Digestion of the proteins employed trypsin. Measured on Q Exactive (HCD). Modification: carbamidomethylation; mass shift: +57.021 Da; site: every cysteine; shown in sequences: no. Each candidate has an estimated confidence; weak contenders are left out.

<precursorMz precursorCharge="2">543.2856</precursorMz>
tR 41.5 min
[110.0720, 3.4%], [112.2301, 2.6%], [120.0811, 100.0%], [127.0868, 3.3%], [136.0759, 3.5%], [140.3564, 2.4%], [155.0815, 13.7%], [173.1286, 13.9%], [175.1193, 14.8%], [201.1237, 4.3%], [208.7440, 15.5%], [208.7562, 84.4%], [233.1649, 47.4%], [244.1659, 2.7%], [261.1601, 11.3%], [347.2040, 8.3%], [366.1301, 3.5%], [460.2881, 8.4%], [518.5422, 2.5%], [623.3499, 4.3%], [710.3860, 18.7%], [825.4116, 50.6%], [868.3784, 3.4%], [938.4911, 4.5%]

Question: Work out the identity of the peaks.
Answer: 175.1193 is y1 +R, 347.2040 is y3 +AT, 460.2881 is y4 +L, 623.3499 is y5 +Y, 710.3860 is y6 +S, 825.4116 is y7 +D, 938.4911 is y8 +L, 261.1601 is b2 +FL, 233.1649 is a2, 366.1301 is internal DSY, 120.0811 is immonium F, 136.0759 is immonium Y

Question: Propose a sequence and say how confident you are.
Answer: FLDSYLATR, very strong